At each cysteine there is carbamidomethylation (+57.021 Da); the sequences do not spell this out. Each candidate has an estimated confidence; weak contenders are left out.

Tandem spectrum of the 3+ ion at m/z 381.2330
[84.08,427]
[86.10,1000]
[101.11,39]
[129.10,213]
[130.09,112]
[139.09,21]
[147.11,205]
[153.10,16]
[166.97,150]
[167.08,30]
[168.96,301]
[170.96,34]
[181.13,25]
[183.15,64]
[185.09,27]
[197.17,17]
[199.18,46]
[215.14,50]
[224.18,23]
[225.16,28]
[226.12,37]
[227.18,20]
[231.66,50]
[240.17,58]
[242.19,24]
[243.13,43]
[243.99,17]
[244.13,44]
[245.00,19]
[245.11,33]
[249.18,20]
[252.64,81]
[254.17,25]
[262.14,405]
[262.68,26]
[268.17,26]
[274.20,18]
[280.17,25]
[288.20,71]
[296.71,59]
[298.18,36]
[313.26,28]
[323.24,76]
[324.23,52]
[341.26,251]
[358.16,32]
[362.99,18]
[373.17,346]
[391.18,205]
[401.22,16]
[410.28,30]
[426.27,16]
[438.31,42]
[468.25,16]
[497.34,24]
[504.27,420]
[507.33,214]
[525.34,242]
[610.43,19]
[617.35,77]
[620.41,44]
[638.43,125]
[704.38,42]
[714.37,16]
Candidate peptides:
1. KLVPSLLEDK (0.99)
PTMs: none
Molecular formula: C52H92N12O16
Monoisotopic mass: 1140.6754 Da
Mass error: +1.5 ppm
Bonds covered: 8 of 9
Protein: Glycine N-acyltransferase-like protein (Gm4952, Q5FW57)
Location: 141-150
Taxon: Mus musculus
Stretches of unproven order: K1-L2
Ions assigned: [(147.11, "y1"), (262.14, "y2"), (391.18, "y3"), (504.27, "y4"), (252.64, "y4 2+"), (617.35, "y5"), (704.38, "y6"), (401.22, "y7 2+"), (242.19, "b2"), (341.26, "b3"), (438.31, "b4"), (525.34, "b5"), (638.43, "b6"), (129.10, "y1-H2O"), (130.09, "y1-NH3"), (244.13, "y2-H2O"), (245.11, "y2-NH3"), (373.17, "y3-H2O"), (224.18, "b2-H2O"), (225.16, "b2-NH3"), (323.24, "b3-H2O"), (324.23, "b3-NH3"), (507.33, "b5-H2O"), (254.17, "b5-H2O 2+"), (620.41, "b6-H2O"), (101.11, "a1"), (313.26, "a3"), (497.34, "a5"), (610.43, "a6"), (167.08, "internal-PS-H2O"), (185.09, "internal-PS"), (199.18, "internal-LL-CO"), (215.14, "internal-LE-CO"), (227.18, "internal-LL"), (243.13, "internal-LE"), (280.17, "internal-PSL-H2O"), (298.18, "internal-PSL"), (358.16, "internal-LED"), (84.08, "Imm-K-NH3"), (86.10, "Imm-L/I")]

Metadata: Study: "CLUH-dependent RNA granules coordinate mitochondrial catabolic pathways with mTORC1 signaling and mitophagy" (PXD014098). Sample origin: Mus musculus. Sample details: material: primary hepatocytes; genotype: liver-specific Cluh knockout. Protease used: trypsin. Run on Q Exactive, fragmented with HCD.